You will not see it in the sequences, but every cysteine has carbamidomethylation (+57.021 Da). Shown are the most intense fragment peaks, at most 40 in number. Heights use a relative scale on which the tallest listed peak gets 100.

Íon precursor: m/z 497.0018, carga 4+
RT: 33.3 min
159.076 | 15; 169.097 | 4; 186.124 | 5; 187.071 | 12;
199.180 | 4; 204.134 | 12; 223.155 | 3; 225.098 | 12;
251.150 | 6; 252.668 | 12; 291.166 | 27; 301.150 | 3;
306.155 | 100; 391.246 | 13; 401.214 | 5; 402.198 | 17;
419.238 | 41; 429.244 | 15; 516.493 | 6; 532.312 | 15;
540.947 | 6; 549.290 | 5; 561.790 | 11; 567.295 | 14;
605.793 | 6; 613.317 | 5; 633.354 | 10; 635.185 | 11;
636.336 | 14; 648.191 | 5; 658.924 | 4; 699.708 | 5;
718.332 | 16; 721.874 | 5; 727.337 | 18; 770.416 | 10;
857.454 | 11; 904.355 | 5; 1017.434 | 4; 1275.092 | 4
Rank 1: (+26.02)-AAHLLGGETDHSHTLQSGK (prob. 90%)
Modifications: an acetaldehyde adduct on the N-terminus
Precursor error: +0.9 ppm
Matched intensity: 72%
Bonds covered: 10 of 18
Source protein: Fetuin B (fetub, A0A1S3KK24)
Location: 265-283
Taxon: Salmo salar
Order not fixed by the main ion series: A1-A2, L5-E8, T9-H11, L15-Q16, G18-K19
Peak annotations: int GE-CO at 159.076, b2 at 169.097, y2-H2O at 186.124, int GE at 187.071, y2 at 204.134, int HL-CO at 223.155, int HS at 225.098, int HL at 251.150, y3 at 291.166, b3 at 306.155, a4 at 391.246, y4-H2O at 401.214, y4-NH3 at 402.198, b4 at 419.238, y5 at 532.312, y11++ at 605.793, y6 at 633.354, b14-H2O++ at 718.332, b14++ at 727.337, y7 at 770.416, y8 at 857.454

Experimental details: The biological material was derived from Salmo salar. Proteolysis: trypsin. Analysis was carried out on Q Exactive.